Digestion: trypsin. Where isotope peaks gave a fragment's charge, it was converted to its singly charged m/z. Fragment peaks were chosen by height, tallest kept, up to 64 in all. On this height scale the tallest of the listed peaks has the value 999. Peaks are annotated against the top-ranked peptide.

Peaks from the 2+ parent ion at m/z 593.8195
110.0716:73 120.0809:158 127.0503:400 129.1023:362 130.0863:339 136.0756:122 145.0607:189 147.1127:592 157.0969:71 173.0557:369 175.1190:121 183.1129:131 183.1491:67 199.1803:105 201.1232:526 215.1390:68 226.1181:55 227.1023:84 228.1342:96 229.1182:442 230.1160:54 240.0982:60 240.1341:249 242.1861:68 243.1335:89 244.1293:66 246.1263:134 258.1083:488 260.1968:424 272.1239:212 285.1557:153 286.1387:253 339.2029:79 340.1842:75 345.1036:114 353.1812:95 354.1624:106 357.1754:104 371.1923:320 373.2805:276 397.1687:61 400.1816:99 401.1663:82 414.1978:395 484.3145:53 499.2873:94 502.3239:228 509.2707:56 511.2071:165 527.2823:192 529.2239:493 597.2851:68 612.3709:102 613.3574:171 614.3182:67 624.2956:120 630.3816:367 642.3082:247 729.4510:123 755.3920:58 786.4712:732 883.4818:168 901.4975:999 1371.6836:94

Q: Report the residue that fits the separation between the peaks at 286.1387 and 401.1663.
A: Measured gap 115.0276 versus residue mass 115.0269: a match to aspartate (D).

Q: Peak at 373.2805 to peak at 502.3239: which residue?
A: The difference is 129.0434, which corresponds to glutamate (E), residue mass 129.0426.

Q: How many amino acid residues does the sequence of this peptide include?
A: Residue count: 11.

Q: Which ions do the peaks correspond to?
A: 147.11 (y1 +K), 260.20 (y2 +I), 373.28 (y3 +I), 502.32 (y4 +E), 630.38 (y5 +Q), 729.45 (y6 +V), 786.47 (y7 +G), 901.50 (y8 +D), 173.06 (b2 +GD), 286.14 (b3 +I), 401.17 (b4 +D), 129.10 (y1-H2O), 130.09 (y1-NH3), 242.19 (y2-H2O), 484.31 (y4-H2O), 612.37 (y5-H2O), 613.36 (y5-NH3), 883.48 (y8-H2O), 145.06 (a2), 157.10 (internal GV), 201.12 (internal DI-CO), 215.14 (internal EI-CO), 228.13 (internal VQ), 229.12 (internal DI), 240.10 (internal QE-H2O), 243.13 (internal EI), 258.11 (internal QE), 272.12 (internal DGV), 285.16 (internal GVQ), 353.18 (internal QEI-H2O), 357.18 (internal VQE), 371.19 (internal QEI), 400.18 (internal DGVQ), 414.20 (internal GVQE)

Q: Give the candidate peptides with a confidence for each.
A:
- GDIDGVQEIIK: 0.99

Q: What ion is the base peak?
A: The peak at m/z 901.4975 is the ion y8, which here means the last 8 residues (DGVQEIIK), charge 1+.

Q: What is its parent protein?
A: SFRICE_009650 (SFRICE_009650, A0A2H1WV81, Spodoptera frugiperda), residues 257 to 267; the same sequence is also encoded elsewhere (other genes: 1).